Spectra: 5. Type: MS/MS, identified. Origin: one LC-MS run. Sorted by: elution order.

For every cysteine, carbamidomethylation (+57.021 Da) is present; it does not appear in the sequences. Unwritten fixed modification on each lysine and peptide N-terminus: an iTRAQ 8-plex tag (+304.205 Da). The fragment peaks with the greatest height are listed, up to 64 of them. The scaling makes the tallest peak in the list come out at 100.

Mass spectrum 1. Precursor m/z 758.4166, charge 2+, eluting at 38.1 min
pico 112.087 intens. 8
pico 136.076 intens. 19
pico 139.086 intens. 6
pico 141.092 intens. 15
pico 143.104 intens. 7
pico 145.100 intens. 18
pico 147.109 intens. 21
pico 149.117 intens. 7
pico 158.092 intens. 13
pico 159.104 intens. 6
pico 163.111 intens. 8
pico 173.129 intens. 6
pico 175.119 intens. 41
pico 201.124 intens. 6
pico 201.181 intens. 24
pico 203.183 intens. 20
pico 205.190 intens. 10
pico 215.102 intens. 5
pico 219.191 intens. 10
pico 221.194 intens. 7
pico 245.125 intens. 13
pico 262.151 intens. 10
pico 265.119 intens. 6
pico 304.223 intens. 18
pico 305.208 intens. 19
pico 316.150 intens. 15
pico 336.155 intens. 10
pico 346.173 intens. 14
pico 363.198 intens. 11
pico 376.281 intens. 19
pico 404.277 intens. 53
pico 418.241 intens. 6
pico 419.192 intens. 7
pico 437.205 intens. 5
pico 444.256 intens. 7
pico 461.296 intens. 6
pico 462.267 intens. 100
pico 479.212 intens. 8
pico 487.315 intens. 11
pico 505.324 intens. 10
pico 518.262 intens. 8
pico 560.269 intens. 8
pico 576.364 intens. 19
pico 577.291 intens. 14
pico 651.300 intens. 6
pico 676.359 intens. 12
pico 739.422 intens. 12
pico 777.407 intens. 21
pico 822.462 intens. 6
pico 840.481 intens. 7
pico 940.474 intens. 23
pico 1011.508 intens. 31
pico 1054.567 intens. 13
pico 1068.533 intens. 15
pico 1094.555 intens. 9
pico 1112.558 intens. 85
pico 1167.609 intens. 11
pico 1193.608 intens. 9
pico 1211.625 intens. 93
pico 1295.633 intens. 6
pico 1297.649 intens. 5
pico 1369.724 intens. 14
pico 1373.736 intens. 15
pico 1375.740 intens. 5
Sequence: VTAYTVDVTSR
Conf.: 99%
Protein match: AHNAK nucleoprotein (AHNAK, A0A452EQJ4)
Observed mass: 1514.819 Da
Annotated peaks:
pico 112.087 intens. 8 [imm(R-NH3)]
pico 136.076 intens. 19 [imm(Y)]
pico 139.086 intens. 6 [?]
pico 141.092 intens. 15 [?]
pico 143.104 intens. 7 [?]
pico 145.100 intens. 18 [?]
pico 147.109 intens. 21 [?]
pico 149.117 intens. 7 [?]
pico 158.092 intens. 13 [y1-NH3]
pico 159.104 intens. 6 [?]
pico 163.111 intens. 8 [?]
pico 173.129 intens. 6 [TV-CO internal]
pico 175.119 intens. 41 [y1]
pico 201.124 intens. 6 [TV internal]
pico 201.181 intens. 24 [?]
pico 203.183 intens. 20 [?]
pico 205.190 intens. 10 [?]
pico 215.102 intens. 5 [VD internal]
pico 219.191 intens. 10 [?]
pico 221.194 intens. 7 [?]
pico 245.125 intens. 13 [y2-NH3]
pico 262.151 intens. 10 [y2]
pico 265.119 intens. 6 [YT internal]
pico 304.223 intens. 18 [?]
pico 305.208 intens. 19 [?]
pico 316.150 intens. 15 [TVD internal]
pico 336.155 intens. 10 [TAY internal]
pico 346.173 intens. 14 [y3-NH3]
pico 363.198 intens. 11 [y3]
pico 376.281 intens. 19 [a1]
pico 404.277 intens. 53 [b1]
pico 418.241 intens. 6 [?]
pico 419.192 intens. 7 [?]
pico 437.205 intens. 5 [?]
pico 444.256 intens. 7 [y4-H2O]
pico 461.296 intens. 6 [?]
pico 462.267 intens. 100 [y4]
pico 479.212 intens. 8 [YTVD internal]
pico 487.315 intens. 11 [b2-H2O]
pico 505.324 intens. 10 [b2]
pico 518.262 intens. 8 [?]
pico 560.269 intens. 8 [y5-NH3]
pico 576.364 intens. 19 [b3]
pico 577.291 intens. 14 [y5]
pico 651.300 intens. 6 [?]
pico 676.359 intens. 12 [y6]
pico 739.422 intens. 12 [b4]
pico 777.407 intens. 21 [y7]
pico 822.462 intens. 6 [b5-H2O]
pico 840.481 intens. 7 [b5]
pico 940.474 intens. 23 [y8]
pico 1011.508 intens. 31 [y9]
pico 1054.567 intens. 13 [b7]
pico 1068.533 intens. 15 [?]
pico 1094.555 intens. 9 [y10-H2O]
pico 1112.558 intens. 85 [y10]
pico 1167.609 intens. 11 [?]
pico 1193.608 intens. 9 [?]
pico 1211.625 intens. 93 [?]
pico 1295.633 intens. 6 [?]
pico 1297.649 intens. 5 [?]
pico 1369.724 intens. 14 [?]
pico 1373.736 intens. 15 [?]
pico 1375.740 intens. 5 [?]

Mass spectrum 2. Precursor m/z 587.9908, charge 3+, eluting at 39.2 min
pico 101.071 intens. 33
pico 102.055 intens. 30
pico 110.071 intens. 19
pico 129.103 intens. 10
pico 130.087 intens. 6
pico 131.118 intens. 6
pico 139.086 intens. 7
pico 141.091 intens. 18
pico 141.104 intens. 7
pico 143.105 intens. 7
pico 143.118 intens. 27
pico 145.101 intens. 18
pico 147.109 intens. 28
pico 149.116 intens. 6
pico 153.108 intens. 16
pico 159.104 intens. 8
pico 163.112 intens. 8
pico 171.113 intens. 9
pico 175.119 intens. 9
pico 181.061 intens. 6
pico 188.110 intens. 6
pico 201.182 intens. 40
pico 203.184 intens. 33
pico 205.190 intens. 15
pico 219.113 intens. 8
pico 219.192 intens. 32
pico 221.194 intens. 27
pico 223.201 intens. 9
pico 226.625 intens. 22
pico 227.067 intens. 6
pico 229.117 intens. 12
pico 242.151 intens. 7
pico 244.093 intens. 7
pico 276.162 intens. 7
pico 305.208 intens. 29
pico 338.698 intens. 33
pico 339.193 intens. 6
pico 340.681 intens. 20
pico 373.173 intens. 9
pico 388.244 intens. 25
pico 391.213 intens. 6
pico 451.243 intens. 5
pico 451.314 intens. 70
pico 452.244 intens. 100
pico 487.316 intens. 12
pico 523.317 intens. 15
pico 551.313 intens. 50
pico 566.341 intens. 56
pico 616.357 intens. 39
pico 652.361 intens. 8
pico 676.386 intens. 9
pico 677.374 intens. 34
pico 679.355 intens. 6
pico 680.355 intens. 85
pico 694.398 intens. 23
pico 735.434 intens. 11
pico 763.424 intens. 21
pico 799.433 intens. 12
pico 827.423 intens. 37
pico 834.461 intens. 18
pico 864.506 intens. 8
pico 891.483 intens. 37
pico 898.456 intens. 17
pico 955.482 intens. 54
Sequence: M(ox)VEFAGLQDK
Conf.: 99%
Observed mass: 1760.951 Da
Annotated peaks:
pico 101.071 intens. 33 [imm(Q)]
pico 102.055 intens. 30 [imm(E)]
pico 110.071 intens. 19 [?]
pico 129.103 intens. 10 [?]
pico 130.087 intens. 6 [?]
pico 131.118 intens. 6 [?]
pico 139.086 intens. 7 [?]
pico 141.091 intens. 18 [?]
pico 141.104 intens. 7 [?]
pico 143.105 intens. 7 [?]
pico 143.118 intens. 27 [GL-CO internal]
pico 145.101 intens. 18 [?]
pico 147.109 intens. 28 [?]
pico 149.116 intens. 6 [?]
pico 153.108 intens. 16 [?]
pico 159.104 intens. 8 [?]
pico 163.112 intens. 8 [?]
pico 171.113 intens. 9 [GL internal]
pico 175.119 intens. 9 [?]
pico 181.061 intens. 6 [?]
pico 188.110 intens. 6 [?]
pico 201.182 intens. 40 [?]
pico 203.184 intens. 33 [?]
pico 205.190 intens. 15 [?]
pico 219.113 intens. 8 [FA internal]
pico 219.192 intens. 32 [?]
pico 221.194 intens. 27 [?]
pico 223.201 intens. 9 [?]
pico 226.625 intens. 22 [?]
pico 227.067 intens. 6 [?]
pico 229.117 intens. 12 [VE internal]
pico 242.151 intens. 7 [LQ internal]
pico 244.093 intens. 7 [QD internal]
pico 276.162 intens. 7 [?]
pico 305.208 intens. 29 [tag ion]
pico 338.698 intens. 33 [y3-H2O++]
pico 339.193 intens. 6 [y3-NH3++]
pico 340.681 intens. 20 [?]
pico 373.173 intens. 9 [?]
pico 388.244 intens. 25 [?]
pico 391.213 intens. 6 [?]
pico 451.243 intens. 5 [?]
pico 451.314 intens. 70 [y1]
pico 452.244 intens. 100 [b1]
pico 487.316 intens. 12 [b2-CH4SO]
pico 523.317 intens. 15 [a2]
pico 551.313 intens. 50 [b2]
pico 566.341 intens. 56 [y2]
pico 616.357 intens. 39 [b3-CH4SO]
pico 652.361 intens. 8 [a3]
pico 676.386 intens. 9 [y3-H2O]
pico 677.374 intens. 34 [y3-NH3]
pico 679.355 intens. 6 [?]
pico 680.355 intens. 85 [b3]
pico 694.398 intens. 23 [y3]
pico 735.434 intens. 11 [?]
pico 763.424 intens. 21 [b4-CH4SO]
pico 799.433 intens. 12 [?]
pico 827.423 intens. 37 [b4]
pico 834.461 intens. 18 [b5-CH4SO]
pico 864.506 intens. 8 [y5]
pico 891.483 intens. 37 [b6-CH4SO]
pico 898.456 intens. 17 [b5]
pico 955.482 intens. 54 [b6]

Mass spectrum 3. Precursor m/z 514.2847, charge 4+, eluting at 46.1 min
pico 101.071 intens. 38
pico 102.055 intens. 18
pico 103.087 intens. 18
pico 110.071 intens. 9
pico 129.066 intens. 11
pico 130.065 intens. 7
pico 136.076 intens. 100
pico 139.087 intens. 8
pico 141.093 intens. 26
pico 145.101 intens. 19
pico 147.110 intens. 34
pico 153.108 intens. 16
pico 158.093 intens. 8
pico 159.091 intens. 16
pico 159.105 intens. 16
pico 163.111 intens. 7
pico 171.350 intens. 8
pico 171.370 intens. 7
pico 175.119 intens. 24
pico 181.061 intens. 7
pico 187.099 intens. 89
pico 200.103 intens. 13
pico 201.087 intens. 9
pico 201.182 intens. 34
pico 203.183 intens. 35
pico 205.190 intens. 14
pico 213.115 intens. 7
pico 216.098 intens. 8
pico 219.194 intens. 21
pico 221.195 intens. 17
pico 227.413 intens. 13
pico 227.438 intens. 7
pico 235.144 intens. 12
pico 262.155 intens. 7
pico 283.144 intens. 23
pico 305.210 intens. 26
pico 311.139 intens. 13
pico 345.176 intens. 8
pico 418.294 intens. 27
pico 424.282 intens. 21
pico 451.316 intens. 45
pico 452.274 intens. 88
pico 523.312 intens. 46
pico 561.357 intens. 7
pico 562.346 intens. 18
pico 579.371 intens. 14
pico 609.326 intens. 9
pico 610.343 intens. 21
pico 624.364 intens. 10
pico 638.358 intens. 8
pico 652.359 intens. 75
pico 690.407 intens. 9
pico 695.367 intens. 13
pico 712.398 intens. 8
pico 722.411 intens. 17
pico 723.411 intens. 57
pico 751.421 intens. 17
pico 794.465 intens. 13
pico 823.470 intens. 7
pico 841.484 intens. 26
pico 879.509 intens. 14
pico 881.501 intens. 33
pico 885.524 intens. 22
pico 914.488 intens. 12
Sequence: FAEVYFAQSQQK
Conf.: 99%
Observed mass: 2053.110 Da
Annotated peaks:
pico 101.071 intens. 38 [imm(Q)]
pico 102.055 intens. 18 [imm(E)]
pico 103.087 intens. 18 [?]
pico 110.071 intens. 9 [?]
pico 129.066 intens. 11 [?]
pico 130.065 intens. 7 [?]
pico 136.076 intens. 100 [imm(Y)]
pico 139.087 intens. 8 [?]
pico 141.093 intens. 26 [?]
pico 145.101 intens. 19 [?]
pico 147.110 intens. 34 [?]
pico 153.108 intens. 16 [?]
pico 158.093 intens. 8 [?]
pico 159.091 intens. 16 [?]
pico 159.105 intens. 16 [?]
pico 163.111 intens. 7 [?]
pico 171.350 intens. 8 [?]
pico 171.370 intens. 7 [?]
pico 175.119 intens. 24 [?]
pico 181.061 intens. 7 [?]
pico 187.099 intens. 89 [?]
pico 200.103 intens. 13 [?]
pico 201.087 intens. 9 [?]
pico 201.182 intens. 34 [?]
pico 203.183 intens. 35 [?]
pico 205.190 intens. 14 [?]
pico 213.115 intens. 7 [?]
pico 216.098 intens. 8 [?]
pico 219.194 intens. 21 [?]
pico 221.195 intens. 17 [?]
pico 227.413 intens. 13 [?]
pico 227.438 intens. 7 [?]
pico 235.144 intens. 12 [?]
pico 262.155 intens. 7 [?]
pico 283.144 intens. 23 [?]
pico 305.210 intens. 26 [tag ion]
pico 311.139 intens. 13 [?]
pico 345.176 intens. 8 [?]
pico 418.294 intens. 27 [?]
pico 424.282 intens. 21 [a1]
pico 451.316 intens. 45 [y1]
pico 452.274 intens. 88 [b1]
pico 523.312 intens. 46 [b2]
pico 561.357 intens. 7 [?]
pico 562.346 intens. 18 [y2-NH3]
pico 579.371 intens. 14 [y2]
pico 609.326 intens. 9 [?]
pico 610.343 intens. 21 [?]
pico 624.364 intens. 10 [a3]
pico 638.358 intens. 8 [?]
pico 652.359 intens. 75 [b3]
pico 690.407 intens. 9 [y3-NH3]
pico 695.367 intens. 13 [?]
pico 712.398 intens. 8 [?]
pico 722.411 intens. 17 [?]
pico 723.411 intens. 57 [?]
pico 751.421 intens. 17 [b4]
pico 794.465 intens. 13 [y4]
pico 823.470 intens. 7 [?]
pico 841.484 intens. 26 [?]
pico 879.509 intens. 14 [?]
pico 881.501 intens. 33 [?]
pico 885.524 intens. 22 [?]
pico 914.488 intens. 12 [b5]

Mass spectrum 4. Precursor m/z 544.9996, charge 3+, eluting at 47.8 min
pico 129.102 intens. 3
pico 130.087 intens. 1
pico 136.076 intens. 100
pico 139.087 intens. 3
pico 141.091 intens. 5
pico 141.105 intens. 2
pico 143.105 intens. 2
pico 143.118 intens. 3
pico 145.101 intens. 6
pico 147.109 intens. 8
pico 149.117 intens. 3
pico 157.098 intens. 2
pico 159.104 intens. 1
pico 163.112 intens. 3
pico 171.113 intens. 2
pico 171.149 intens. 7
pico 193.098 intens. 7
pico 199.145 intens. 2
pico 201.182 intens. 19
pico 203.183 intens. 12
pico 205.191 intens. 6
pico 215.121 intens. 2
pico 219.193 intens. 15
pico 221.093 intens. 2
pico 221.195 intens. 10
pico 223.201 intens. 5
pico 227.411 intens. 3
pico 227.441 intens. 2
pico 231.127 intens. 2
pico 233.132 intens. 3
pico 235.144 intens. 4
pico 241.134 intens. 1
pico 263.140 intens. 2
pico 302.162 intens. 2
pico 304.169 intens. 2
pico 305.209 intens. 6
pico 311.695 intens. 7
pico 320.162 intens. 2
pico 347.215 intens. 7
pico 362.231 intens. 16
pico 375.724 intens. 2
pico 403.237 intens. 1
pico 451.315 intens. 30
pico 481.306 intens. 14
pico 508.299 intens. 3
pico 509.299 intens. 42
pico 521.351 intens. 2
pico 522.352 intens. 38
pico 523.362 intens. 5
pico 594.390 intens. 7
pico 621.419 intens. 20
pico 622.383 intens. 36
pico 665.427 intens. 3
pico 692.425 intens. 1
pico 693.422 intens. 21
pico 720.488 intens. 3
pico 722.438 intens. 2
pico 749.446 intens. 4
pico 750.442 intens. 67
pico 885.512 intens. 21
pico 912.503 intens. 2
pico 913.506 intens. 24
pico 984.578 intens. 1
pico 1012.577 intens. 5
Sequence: GFLAGYVVAK
Conf.: 99%
Protein match: Solute carrier family 35 member A4 (A0A452G462)
Observed mass: 1631.977 Da
Annotated peaks:
pico 129.102 intens. 3 [?]
pico 130.087 intens. 1 [?]
pico 136.076 intens. 100 [imm(Y)]
pico 139.087 intens. 3 [?]
pico 141.091 intens. 5 [?]
pico 141.105 intens. 2 [?]
pico 143.105 intens. 2 [?]
pico 143.118 intens. 3 [VA-CO internal]
pico 145.101 intens. 6 [?]
pico 147.109 intens. 8 [?]
pico 149.117 intens. 3 [?]
pico 157.098 intens. 2 [?]
pico 159.104 intens. 1 [?]
pico 163.112 intens. 3 [?]
pico 171.113 intens. 2 [VA internal]
pico 171.149 intens. 7 [VV-CO internal]
pico 193.098 intens. 7 [GY-CO internal]
pico 199.145 intens. 2 [VV internal]
pico 201.182 intens. 19 [?]
pico 203.183 intens. 12 [?]
pico 205.191 intens. 6 [?]
pico 215.121 intens. 2 [?]
pico 219.193 intens. 15 [?]
pico 221.093 intens. 2 [GY internal]
pico 221.195 intens. 10 [?]
pico 223.201 intens. 5 [?]
pico 227.411 intens. 3 [?]
pico 227.441 intens. 2 [?]
pico 231.127 intens. 2 [?]
pico 233.132 intens. 3 [?]
pico 235.144 intens. 4 [YV-CO internal]
pico 241.134 intens. 1 [?]
pico 263.140 intens. 2 [YV internal]
pico 302.162 intens. 2 [?]
pico 304.169 intens. 2 [?]
pico 305.209 intens. 6 [tag ion]
pico 311.695 intens. 7 [?]
pico 320.162 intens. 2 [?]
pico 347.215 intens. 7 [?]
pico 362.231 intens. 16 [b1]
pico 375.724 intens. 2 [?]
pico 403.237 intens. 1 [?]
pico 451.315 intens. 30 [y1]
pico 481.306 intens. 14 [a2]
pico 508.299 intens. 3 [?]
pico 509.299 intens. 42 [b2]
pico 521.351 intens. 2 [?]
pico 522.352 intens. 38 [y2]
pico 523.362 intens. 5 [?]
pico 594.390 intens. 7 [a3]
pico 621.419 intens. 20 [y3]
pico 622.383 intens. 36 [b3]
pico 665.427 intens. 3 [a4]
pico 692.425 intens. 1 [?]
pico 693.422 intens. 21 [b4]
pico 720.488 intens. 3 [y4]
pico 722.438 intens. 2 [?]
pico 749.446 intens. 4 [?]
pico 750.442 intens. 67 [b5]
pico 885.512 intens. 21 [a6]
pico 912.503 intens. 2 [?]
pico 913.506 intens. 24 [b6]
pico 984.578 intens. 1 [a7]
pico 1012.577 intens. 5 [b7]

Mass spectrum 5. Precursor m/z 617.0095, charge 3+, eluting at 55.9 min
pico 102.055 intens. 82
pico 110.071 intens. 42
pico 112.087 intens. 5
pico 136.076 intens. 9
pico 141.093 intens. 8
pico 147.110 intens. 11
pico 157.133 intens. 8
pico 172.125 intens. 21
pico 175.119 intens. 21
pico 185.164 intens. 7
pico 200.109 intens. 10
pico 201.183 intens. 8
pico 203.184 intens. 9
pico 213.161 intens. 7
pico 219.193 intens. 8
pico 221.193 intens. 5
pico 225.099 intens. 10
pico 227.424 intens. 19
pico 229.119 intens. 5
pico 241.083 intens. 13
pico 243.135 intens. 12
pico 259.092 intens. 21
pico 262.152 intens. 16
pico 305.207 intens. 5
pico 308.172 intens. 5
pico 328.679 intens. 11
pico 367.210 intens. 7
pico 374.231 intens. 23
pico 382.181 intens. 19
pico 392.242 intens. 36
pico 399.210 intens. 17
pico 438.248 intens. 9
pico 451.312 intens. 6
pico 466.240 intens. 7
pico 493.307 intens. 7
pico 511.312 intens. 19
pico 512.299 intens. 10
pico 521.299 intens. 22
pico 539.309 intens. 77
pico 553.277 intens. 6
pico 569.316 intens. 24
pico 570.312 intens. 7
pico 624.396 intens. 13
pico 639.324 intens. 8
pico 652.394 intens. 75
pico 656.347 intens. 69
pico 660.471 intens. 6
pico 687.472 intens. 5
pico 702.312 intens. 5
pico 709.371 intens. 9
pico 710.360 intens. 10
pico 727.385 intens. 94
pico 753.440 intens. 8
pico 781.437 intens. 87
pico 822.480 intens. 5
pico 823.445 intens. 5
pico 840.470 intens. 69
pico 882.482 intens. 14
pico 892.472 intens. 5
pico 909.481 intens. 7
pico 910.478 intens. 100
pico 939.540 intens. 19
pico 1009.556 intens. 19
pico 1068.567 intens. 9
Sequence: SFLEEVLASGLHSR
Conf.: 99%
Protein match: Vacuolar protein sorting-associated protein 45 (VPS45, A0A452E4J0)
Observed mass: 1848.007 Da
Annotated peaks:
pico 102.055 intens. 82 [imm(E)]
pico 110.071 intens. 42 [imm(H)]
pico 112.087 intens. 5 [imm(R-NH3)]
pico 136.076 intens. 9 [?]
pico 141.093 intens. 8 [?]
pico 147.110 intens. 11 [?]
pico 157.133 intens. 8 [?]
pico 172.125 intens. 21 [?]
pico 175.119 intens. 21 [y1]
pico 185.164 intens. 7 [VL-CO internal]
pico 200.109 intens. 10 [y3++]
pico 201.183 intens. 8 [?]
pico 203.184 intens. 9 [?]
pico 213.161 intens. 7 [VL internal]
pico 219.193 intens. 8 [?]
pico 221.193 intens. 5 [?]
pico 225.099 intens. 10 [HS internal]
pico 227.424 intens. 19 [?]
pico 229.119 intens. 5 [EV internal]
pico 241.083 intens. 13 [EE-H2O internal]
pico 243.135 intens. 12 [LE internal]
pico 259.092 intens. 21 [EE internal]
pico 262.152 intens. 16 [y2]
pico 305.207 intens. 5 [?]
pico 308.172 intens. 5 [GLH internal]
pico 328.679 intens. 11 [y6++]
pico 367.210 intens. 7 [?]
pico 374.231 intens. 23 [?]
pico 382.181 intens. 19 [y3-NH3]
pico 392.242 intens. 36 [b1]
pico 399.210 intens. 17 [y3]
pico 438.248 intens. 9 [?]
pico 451.312 intens. 6 [?]
pico 466.240 intens. 7 [?]
pico 493.307 intens. 7 [?]
pico 511.312 intens. 19 [a2]
pico 512.299 intens. 10 [y4]
pico 521.299 intens. 22 [b2-H2O]
pico 539.309 intens. 77 [b2]
pico 553.277 intens. 6 [?]
pico 569.316 intens. 24 [y5]
pico 570.312 intens. 7 [?]
pico 624.396 intens. 13 [a3]
pico 639.324 intens. 8 [y6-NH3]
pico 652.394 intens. 75 [b3]
pico 656.347 intens. 69 [y6]
pico 660.471 intens. 6 [?]
pico 687.472 intens. 5 [?]
pico 702.312 intens. 5 [?]
pico 709.371 intens. 9 [y7-H2O]
pico 710.360 intens. 10 [y7-NH3]
pico 727.385 intens. 94 [y7]
pico 753.440 intens. 8 [?]
pico 781.437 intens. 87 [b4]
pico 822.480 intens. 5 [?]
pico 823.445 intens. 5 [y8-NH3]
pico 840.470 intens. 69 [y8]
pico 882.482 intens. 14 [a5]
pico 892.472 intens. 5 [b5-H2O]
pico 909.481 intens. 7 [?]
pico 910.478 intens. 100 [b5]
pico 939.540 intens. 19 [y9]
pico 1009.556 intens. 19 [b6]
pico 1068.567 intens. 9 [y10]

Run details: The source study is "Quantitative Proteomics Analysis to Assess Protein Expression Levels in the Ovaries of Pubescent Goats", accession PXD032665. The analysed material came from Capra hircus. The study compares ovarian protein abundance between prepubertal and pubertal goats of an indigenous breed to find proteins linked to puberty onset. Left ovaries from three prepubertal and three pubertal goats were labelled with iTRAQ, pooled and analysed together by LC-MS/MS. Sample conditions: strain: Anhui white goat; material: ovary; itraq mix: prepubertal and pubertal ovaries. The digest was prepared with trypsin. The instrument was Q Exactive HF.